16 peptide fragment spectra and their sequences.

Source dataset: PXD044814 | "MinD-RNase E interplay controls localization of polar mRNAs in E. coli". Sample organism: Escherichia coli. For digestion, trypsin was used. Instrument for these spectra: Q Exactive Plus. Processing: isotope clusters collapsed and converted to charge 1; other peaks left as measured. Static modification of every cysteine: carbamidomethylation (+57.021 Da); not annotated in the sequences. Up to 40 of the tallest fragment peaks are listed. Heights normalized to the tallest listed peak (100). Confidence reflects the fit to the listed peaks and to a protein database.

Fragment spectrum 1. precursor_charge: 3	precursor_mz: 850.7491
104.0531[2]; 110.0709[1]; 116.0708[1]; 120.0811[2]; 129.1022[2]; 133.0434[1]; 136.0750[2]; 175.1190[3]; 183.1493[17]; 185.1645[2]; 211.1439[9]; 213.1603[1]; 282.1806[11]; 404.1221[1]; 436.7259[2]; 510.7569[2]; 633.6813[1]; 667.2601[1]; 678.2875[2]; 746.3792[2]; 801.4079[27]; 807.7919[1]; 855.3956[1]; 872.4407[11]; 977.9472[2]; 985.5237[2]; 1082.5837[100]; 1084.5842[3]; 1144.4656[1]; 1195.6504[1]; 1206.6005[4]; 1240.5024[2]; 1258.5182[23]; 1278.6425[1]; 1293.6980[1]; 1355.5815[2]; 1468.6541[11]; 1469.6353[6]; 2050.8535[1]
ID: IHLDASMSCAGDPIPLAPETVAER
Chance of being right: 90%
Neutral mass: 2549.225 Da
Ions assigned:
m/z 1082.5837: y10
m/z 801.4079: y7
m/z 1258.5182: b12
m/z 183.1493: int PI-CO
m/z 1468.6541: b14
m/z 282.1806: int PLA
m/z 872.4407: y8
m/z 211.1439: int PI
m/z 175.1190: y1
m/z 678.2875: b13 2+
m/z 1355.5815: b13
m/z 436.7259: y8 2+
m/z 985.5237: y9
m/z 1240.5024: b12-H2O
m/z 104.0531: imm. M
m/z 110.0709: imm. H
m/z 404.1221: int CAGD
m/z 855.3956: b8
m/z 1195.6504: y11
m/z 133.0434: imm. C(cam)

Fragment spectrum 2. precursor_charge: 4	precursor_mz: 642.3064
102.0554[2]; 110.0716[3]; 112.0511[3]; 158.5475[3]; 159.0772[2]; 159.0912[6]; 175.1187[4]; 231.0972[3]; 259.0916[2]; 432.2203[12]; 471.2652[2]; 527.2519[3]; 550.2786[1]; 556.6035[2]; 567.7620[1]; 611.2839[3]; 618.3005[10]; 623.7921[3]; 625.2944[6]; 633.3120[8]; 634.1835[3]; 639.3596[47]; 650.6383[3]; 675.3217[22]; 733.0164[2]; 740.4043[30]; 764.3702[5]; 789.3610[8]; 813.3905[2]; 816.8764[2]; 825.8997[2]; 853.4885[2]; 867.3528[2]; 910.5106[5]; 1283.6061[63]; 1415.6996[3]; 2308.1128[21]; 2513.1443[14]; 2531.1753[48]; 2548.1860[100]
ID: EELERENNHLKEQQNGWQER
Chance of being right: 90%
Neutral mass: 2565.196 Da
Ions assigned:
m/z 1283.6061: p 2+
m/z 675.3217: y5
m/z 2308.1128: y18
m/z 432.2203: y3
m/z 618.3005: y4
m/z 789.3610: y6
m/z 159.0912: imm. W
m/z 175.1187: y1
m/z 1415.6996: y11
m/z 231.0972: a2
m/z 110.0716: imm. H
m/z 623.7921: b10-H2O 2+
m/z 259.0916: b2
m/z 816.8764: b13-NH3 2+
m/z 102.0554: a1

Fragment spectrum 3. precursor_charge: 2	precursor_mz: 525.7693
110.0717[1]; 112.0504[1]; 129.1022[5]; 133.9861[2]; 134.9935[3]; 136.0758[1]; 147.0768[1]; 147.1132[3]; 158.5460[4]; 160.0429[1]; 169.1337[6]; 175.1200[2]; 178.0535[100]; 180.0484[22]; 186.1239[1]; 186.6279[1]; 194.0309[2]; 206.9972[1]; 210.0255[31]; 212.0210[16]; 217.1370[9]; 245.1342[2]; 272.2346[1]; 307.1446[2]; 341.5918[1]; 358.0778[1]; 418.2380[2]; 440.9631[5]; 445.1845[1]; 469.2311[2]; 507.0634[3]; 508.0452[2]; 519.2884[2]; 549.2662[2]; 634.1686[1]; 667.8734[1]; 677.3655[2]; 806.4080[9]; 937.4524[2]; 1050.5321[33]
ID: LMEKLECK
Chance of being right: 90%
Neutral mass: 1049.524 Da
Ions assigned:
m/z 1050.5321: p
m/z 806.4080: y6
m/z 217.1370: a2
m/z 129.1022: y1-H2O
m/z 147.1132: y1
m/z 677.3655: y5
m/z 937.4524: y7
m/z 469.2311: y7 2+
m/z 549.2662: y4
m/z 307.1446: y2
m/z 245.1342: b2

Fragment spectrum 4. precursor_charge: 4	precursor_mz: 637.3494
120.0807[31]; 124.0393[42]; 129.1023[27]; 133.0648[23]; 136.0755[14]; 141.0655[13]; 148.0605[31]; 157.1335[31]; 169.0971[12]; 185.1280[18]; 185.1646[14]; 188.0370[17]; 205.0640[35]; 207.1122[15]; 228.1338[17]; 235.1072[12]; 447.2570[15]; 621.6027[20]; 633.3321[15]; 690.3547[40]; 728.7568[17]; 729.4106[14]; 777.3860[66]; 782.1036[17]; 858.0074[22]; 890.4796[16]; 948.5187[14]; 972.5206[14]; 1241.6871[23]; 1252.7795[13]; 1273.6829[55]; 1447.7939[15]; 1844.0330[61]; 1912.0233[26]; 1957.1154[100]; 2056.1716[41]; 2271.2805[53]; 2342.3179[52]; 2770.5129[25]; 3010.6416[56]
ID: GM[+15.9949]ASGAVIESFLDKGRGPVATVLVR
Chance of being right: 90%
Neutral mass: 2545.368 Da
Ions assigned:
m/z 1957.1154: y18
m/z 1844.0330: y17
m/z 1273.6829: p 2+
m/z 2271.2805: y22
m/z 2342.3179: y23
m/z 2056.1716: y19
m/z 205.0640: b2
m/z 120.0807: imm. F
m/z 858.0074: y16 2+
m/z 728.7568: y21 3+
m/z 228.1338: int GAV
m/z 1252.7795: y12
m/z 141.0655: b2-CH4SO

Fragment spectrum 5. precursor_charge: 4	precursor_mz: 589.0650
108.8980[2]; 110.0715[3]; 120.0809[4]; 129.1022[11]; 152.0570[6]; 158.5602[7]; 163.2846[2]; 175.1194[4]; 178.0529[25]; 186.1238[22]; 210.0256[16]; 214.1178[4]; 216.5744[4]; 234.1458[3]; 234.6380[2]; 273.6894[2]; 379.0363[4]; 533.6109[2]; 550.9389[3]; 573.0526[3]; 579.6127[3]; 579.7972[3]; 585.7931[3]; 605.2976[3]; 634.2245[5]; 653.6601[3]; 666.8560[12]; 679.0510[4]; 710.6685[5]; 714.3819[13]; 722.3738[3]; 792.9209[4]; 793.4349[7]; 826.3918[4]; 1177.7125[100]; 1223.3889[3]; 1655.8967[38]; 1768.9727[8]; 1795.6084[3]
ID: NVGENALAISRVPQTQKEGWR
Chance of being right: 90%
Neutral mass: 2352.231 Da
Ions assigned:
m/z 1655.8967: y14
m/z 186.1238: a2
m/z 1768.9727: y15
m/z 792.9209: y13 2+
m/z 214.1178: b2
m/z 175.1194: y1

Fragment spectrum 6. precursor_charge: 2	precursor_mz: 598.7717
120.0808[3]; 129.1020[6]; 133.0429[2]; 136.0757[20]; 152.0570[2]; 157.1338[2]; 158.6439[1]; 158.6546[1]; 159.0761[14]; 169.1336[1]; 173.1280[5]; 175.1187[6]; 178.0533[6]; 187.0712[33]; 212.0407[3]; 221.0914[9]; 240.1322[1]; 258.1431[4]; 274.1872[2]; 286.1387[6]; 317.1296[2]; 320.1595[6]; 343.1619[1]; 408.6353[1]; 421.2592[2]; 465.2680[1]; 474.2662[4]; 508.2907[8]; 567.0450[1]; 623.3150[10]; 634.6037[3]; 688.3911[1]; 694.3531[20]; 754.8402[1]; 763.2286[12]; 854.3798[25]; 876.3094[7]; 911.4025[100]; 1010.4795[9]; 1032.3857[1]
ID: DAVGCADSFVR
Chance of being right: 99%
Neutral mass: 1195.529 Da
Ions assigned:
m/z 911.4025: y8
m/z 187.0712: b2
m/z 854.3798: y7
m/z 694.3531: y6
m/z 159.0761: a2
m/z 623.3150: y5
m/z 1010.4795: y9
m/z 508.2907: y4
m/z 286.1387: b3
m/z 175.1187: y1
m/z 258.1431: a3
m/z 120.0808: imm. F
m/z 274.1872: y2
m/z 317.1296: int VGC
m/z 421.2592: y3
m/z 133.0429: imm. C(cam)
m/z 343.1619: b4

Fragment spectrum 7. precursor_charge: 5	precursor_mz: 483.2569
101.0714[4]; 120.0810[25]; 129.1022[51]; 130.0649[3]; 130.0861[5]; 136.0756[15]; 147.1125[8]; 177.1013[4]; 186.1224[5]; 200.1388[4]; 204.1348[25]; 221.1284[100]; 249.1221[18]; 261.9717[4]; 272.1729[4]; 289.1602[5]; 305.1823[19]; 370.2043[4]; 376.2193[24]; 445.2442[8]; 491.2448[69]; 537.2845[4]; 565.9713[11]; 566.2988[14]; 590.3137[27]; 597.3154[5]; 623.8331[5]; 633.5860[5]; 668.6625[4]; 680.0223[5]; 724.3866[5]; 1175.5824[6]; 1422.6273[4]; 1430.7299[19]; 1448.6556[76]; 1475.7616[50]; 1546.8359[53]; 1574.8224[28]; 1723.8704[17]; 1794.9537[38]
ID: TFTAKPETVKRDWYVVDATGK
Chance of being right: 90%
Neutral mass: 2411.248 Da
Ions assigned:
m/z 221.1284: a2
m/z 491.2448: y5
m/z 129.1022: y1-H2O
m/z 590.3137: y6
m/z 120.0810: imm. F
m/z 204.1348: y2
m/z 376.2193: y4
m/z 305.1823: y3
m/z 249.1221: b2
m/z 1723.8704: b14
m/z 136.0756: imm. Y
m/z 147.1125: y1
m/z 186.1224: y2-H2O
m/z 130.0861: y1-NH3
m/z 200.1388: int AK

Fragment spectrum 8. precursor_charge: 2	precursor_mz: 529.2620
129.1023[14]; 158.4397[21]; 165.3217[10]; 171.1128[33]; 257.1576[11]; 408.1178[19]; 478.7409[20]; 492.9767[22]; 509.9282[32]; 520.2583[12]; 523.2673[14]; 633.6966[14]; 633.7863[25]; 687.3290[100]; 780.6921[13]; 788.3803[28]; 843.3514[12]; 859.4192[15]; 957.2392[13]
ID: TPATPDQAEK
Chance of being right: 90%
Neutral mass: 1056.509 Da
Ions assigned:
m/z 687.3290: y6
m/z 171.1128: a2
m/z 788.3803: y7
m/z 478.7409: y9 2+
m/z 859.4192: y8
m/z 129.1023: y1-H2O
m/z 520.2583: p-H2O 2+

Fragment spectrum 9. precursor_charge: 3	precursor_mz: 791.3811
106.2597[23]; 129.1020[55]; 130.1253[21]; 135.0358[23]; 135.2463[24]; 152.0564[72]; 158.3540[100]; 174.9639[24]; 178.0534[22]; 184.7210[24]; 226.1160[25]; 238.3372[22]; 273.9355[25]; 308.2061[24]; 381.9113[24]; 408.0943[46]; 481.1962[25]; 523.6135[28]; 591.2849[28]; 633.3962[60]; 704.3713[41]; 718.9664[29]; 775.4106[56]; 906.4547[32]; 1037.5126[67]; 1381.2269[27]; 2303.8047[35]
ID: LKTSYEPQEATSMMALCINGK
Chance of being right: 90%
Neutral mass: 2371.121 Da
Ions assigned:
m/z 1037.5126: y9
m/z 775.4106: y7
m/z 129.1020: y1-H2O
m/z 704.3713: y6
m/z 906.4547: y8
m/z 591.2849: y5

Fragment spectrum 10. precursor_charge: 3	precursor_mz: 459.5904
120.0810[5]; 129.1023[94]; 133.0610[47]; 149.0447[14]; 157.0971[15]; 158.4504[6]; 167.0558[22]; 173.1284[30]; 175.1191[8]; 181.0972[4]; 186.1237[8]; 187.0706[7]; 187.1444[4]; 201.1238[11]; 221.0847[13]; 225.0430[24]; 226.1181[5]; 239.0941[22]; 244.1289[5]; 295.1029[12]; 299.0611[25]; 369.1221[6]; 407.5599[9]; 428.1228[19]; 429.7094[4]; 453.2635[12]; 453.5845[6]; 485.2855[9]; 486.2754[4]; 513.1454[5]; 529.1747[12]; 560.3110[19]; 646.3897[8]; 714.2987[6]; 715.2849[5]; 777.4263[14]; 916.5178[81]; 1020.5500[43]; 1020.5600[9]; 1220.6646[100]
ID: GVTVDKMTELRK
Chance of being right: 99%
Neutral mass: 1375.749 Da
Ions assigned:
m/z 1220.6646: y10
m/z 129.1023: a2
m/z 1020.5500: y8
m/z 173.1284: int VT-CO
m/z 560.3110: y9 2+
m/z 157.0971: b2
m/z 777.4263: y6
m/z 453.2635: y7 2+
m/z 201.1238: int VT
m/z 407.5599: y10 3+
m/z 646.3897: y5
m/z 453.5845: p-H2O 3+
m/z 244.1289: int DK

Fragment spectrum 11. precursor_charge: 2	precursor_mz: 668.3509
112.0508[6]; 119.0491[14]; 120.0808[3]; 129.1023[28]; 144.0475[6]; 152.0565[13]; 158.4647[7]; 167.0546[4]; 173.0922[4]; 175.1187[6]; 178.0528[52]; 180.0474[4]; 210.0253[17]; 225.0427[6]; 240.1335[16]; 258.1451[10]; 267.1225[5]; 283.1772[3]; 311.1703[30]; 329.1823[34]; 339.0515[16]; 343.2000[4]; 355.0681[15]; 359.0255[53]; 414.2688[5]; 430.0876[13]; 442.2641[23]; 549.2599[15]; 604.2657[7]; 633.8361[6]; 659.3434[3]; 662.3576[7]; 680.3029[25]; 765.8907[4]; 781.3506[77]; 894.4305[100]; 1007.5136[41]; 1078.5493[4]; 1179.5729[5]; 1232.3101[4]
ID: GVTAIITMTESGR
Chance of being right: 99%
Neutral mass: 1334.687 Da
Ions assigned:
m/z 894.4305: y8
m/z 781.3506: y7
m/z 1007.5136: y9
m/z 329.1823: b4
m/z 311.1703: b4-H2O
m/z 129.1023: a2
m/z 680.3029: y6
m/z 442.2641: b5
m/z 240.1335: b3-H2O
m/z 549.2599: y5
m/z 258.1451: b3
m/z 175.1187: y1
m/z 414.2688: a5
m/z 1078.5493: y10
m/z 173.0922: int TA
m/z 659.3434: p-H2O 2+

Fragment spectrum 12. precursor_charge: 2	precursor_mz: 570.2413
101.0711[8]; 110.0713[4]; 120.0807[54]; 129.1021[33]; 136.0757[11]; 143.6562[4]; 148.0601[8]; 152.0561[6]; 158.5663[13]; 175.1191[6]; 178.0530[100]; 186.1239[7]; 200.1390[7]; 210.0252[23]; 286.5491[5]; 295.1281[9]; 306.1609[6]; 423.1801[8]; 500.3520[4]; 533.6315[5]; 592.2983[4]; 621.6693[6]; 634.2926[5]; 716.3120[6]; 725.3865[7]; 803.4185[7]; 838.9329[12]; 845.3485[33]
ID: DGRSWNEFE
Chance of being right: 90%
Neutral mass: 1138.468 Da
Ions assigned:
m/z 120.0807: imm. F
m/z 845.3485: b7
m/z 295.1281: y2
m/z 148.0601: y1
m/z 423.1801: b7 2+
m/z 716.3120: b6

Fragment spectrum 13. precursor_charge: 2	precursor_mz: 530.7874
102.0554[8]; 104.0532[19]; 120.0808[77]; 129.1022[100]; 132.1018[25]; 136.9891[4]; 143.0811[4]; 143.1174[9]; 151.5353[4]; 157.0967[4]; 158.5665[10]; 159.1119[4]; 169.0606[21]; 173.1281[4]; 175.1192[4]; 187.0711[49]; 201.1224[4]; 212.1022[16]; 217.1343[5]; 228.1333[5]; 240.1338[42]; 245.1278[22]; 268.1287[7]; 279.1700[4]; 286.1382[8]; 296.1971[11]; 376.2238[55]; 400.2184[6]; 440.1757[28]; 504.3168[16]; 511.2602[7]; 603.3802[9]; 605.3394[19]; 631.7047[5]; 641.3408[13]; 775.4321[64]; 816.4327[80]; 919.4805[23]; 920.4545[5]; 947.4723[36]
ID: EGVGDVKPFL
Chance of being right: 99%
Neutral mass: 1059.560 Da
Ions assigned:
m/z 129.1022: int GV-CO
m/z 120.0808: imm. F
m/z 775.4321: y7
m/z 376.2238: y3
m/z 187.0711: b2
m/z 440.1757: b5-H2O
m/z 132.1018: y1
m/z 245.1278: int PF
m/z 169.0606: b2-H2O
m/z 504.3168: y4
m/z 603.3802: y5
m/z 102.0554: a1
m/z 286.1382: b3
m/z 268.1287: b3-H2O
m/z 400.2184: int GDVK
m/z 217.1343: int PF-CO
m/z 157.0967: int GV
m/z 279.1700: y2

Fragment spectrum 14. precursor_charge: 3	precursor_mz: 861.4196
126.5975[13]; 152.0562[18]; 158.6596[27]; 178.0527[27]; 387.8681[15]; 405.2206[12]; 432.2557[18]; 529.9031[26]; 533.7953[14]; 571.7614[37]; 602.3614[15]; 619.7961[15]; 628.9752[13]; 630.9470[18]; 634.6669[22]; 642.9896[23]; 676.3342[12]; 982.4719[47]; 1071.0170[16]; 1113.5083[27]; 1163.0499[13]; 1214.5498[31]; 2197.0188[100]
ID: ASVQGEDGRNQILTMGCYGIGVTR
Chance of being right: 90%
Neutral mass: 2581.237 Da
Ions assigned:
m/z 2197.0188: y20
m/z 982.4719: y9
m/z 571.7614: b11 2+
m/z 1214.5498: y11
m/z 1113.5083: y10
m/z 432.2557: y4
m/z 619.7961: b12-NH3 2+
m/z 602.3614: y6
m/z 1163.0499: y21 2+
m/z 676.3342: b13-NH3 2+

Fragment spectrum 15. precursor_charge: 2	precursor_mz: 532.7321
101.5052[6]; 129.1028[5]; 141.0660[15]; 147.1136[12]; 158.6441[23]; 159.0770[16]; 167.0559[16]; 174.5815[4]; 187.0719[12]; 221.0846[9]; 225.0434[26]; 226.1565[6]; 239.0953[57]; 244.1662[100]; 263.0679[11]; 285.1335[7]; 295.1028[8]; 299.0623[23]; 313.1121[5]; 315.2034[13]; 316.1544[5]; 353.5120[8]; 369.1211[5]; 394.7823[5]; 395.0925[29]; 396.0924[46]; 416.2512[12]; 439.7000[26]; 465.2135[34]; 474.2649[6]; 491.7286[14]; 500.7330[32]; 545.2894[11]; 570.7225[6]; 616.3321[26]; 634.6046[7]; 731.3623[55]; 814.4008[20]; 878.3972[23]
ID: ADM[+15.9949]DAETAPK
Chance of being right: 99%
Neutral mass: 1063.450 Da
Ions assigned:
m/z 244.1662: y2
m/z 731.3623: y7
m/z 500.7330: p-CH4SO 2+
m/z 439.7000: y8 2+
m/z 616.3321: y6
m/z 878.3972: y8
m/z 814.4008: y8-CH4SO
m/z 159.0770: a2
m/z 315.2034: y3
m/z 187.0719: b2
m/z 147.1136: y1
m/z 416.2512: y4
m/z 263.0679: int DM[+15.9949]
m/z 545.2894: y5
m/z 226.1565: y2-H2O
m/z 129.1028: y1-H2O

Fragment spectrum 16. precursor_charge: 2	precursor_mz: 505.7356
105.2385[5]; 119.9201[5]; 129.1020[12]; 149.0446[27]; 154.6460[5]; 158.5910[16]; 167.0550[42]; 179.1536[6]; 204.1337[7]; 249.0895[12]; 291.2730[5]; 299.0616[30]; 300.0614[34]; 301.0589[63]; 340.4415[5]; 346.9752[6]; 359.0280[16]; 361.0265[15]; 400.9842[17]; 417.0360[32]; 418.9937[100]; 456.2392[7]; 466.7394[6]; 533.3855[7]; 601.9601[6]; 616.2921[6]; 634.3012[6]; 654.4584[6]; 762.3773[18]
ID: TM[+15.9949]VEAMQGK
Chance of being right: 90%
Neutral mass: 1009.457 Da
Ions assigned:
m/z 762.3773: y7
m/z 129.1020: y1-H2O
m/z 249.0895: b2
m/z 204.1337: y2